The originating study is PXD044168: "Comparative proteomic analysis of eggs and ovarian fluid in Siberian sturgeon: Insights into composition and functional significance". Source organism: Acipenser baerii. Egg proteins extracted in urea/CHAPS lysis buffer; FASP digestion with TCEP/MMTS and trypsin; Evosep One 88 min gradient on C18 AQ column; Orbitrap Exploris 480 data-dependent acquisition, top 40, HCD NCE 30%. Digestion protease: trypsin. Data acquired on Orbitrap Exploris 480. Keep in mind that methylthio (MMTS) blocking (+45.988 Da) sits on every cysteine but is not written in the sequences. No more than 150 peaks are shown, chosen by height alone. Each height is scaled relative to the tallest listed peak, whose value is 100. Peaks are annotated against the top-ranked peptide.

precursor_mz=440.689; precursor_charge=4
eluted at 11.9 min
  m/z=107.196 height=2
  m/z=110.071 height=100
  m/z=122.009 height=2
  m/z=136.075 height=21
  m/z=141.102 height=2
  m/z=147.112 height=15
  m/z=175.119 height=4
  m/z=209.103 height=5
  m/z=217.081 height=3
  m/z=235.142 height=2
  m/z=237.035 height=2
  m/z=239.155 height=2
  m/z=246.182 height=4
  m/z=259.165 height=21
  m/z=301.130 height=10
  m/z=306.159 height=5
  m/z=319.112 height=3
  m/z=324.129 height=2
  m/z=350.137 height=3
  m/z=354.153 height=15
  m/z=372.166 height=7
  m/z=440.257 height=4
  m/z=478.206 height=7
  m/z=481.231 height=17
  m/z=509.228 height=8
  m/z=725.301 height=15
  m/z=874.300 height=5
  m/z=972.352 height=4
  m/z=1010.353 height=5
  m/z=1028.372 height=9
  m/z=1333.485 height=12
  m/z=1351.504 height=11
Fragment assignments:
* 147.112 = y1
* 246.182 = y2
* 301.130 = b2
* 372.166 = b3
* 509.228 = b4
* 725.301 = b6
* 874.300 = b7
* 1028.372 = b9
* 1351.504 = b12
* 354.153 = b3-H2O
* 1010.353 = b9-H2O
* 1333.485 = b12-H2O
* 481.231 = a4
* 209.103 = int. AH
* 217.081 = int. TD
* 324.129 = int. HAD
* 350.137 = int. ADY
* 478.206 = int. PGHAD
* 110.071 = H immonium
* 136.075 = Y immonium
ID: HYAHTDCPGHADYVK
ID confidence: 0.99
Modifications: only the fixed ones | Formula: C76H106N22O23S2 | Matched intensity: 84% | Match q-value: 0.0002 | Measured neutral mass: 1758.727 Da | Stretches of unproven order: H1-Y2, T5-D6, P8-G9, H10-D12